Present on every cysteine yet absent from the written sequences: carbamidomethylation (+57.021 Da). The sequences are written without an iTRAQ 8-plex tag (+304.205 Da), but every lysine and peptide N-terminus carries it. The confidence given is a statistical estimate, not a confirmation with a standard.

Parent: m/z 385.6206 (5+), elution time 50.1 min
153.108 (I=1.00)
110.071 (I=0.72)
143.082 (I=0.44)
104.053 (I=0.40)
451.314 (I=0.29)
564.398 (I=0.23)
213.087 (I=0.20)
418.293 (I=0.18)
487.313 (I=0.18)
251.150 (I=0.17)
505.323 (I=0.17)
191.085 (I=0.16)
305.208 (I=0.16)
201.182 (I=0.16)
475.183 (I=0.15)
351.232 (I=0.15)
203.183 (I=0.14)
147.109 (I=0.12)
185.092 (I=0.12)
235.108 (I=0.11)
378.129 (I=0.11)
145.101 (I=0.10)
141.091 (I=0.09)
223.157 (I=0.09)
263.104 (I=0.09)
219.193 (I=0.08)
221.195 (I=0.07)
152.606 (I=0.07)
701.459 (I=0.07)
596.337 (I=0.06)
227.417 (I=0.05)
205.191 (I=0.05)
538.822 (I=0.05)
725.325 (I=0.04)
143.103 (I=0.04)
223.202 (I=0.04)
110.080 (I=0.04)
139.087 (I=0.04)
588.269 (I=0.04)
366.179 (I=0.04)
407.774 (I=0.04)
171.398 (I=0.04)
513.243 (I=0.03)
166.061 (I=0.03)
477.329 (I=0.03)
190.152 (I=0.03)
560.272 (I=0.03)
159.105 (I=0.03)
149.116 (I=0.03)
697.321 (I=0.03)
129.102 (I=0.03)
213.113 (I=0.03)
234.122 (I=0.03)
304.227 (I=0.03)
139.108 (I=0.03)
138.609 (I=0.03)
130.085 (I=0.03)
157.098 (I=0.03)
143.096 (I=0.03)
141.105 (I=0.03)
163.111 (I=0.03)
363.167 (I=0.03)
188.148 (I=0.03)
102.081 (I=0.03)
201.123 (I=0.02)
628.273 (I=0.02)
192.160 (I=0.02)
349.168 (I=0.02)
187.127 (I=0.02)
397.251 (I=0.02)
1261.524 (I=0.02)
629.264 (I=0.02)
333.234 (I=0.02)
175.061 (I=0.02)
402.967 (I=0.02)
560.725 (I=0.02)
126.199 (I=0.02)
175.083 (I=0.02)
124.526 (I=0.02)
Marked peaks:
y1 +K 451.314
y2 +L 564.398
y3 +H 701.459
y3++ 351.232
y4++ +L 407.774
y6++ +FD 538.822
y7++ +D 596.337
b1 +I 418.293
b2 +S 505.323
b2-H2O 487.313
a2 477.329
internal-DFD 378.129
internal-PDFD 475.183
internal-FDLH 513.243
internal-PDFDLH 725.325
immonium M 104.053
immonium H 110.071
whole tag 305.208
Putative peptide: ISMPDFDLHLK (0.99)
Mods: only the fixed ones
Formula: C74[13C]14H142N20[15N]2O23S
Theoretical neutral mass: 1923.0749 Da
Cleavages seen: 8 of 10
Residues the ladder does not order: M3-P4, F6-D7

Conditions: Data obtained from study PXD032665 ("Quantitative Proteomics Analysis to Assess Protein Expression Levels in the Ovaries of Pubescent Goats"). The sample was taken from Capra hircus. Ovarian proteins extracted, trypsin digested, iTRAQ labelled and pooled; Easy-nLC 1200 C18 nano-LC (60 min gradient) coupled to Orbitrap Exploris 480, nano-ESI positive, data-dependent acquisition with HCD. Experimental condition: strain: Anhui white goat; material: ovary; itraq mix: prepubertal and pubertal ovaries. Digest: trypsin.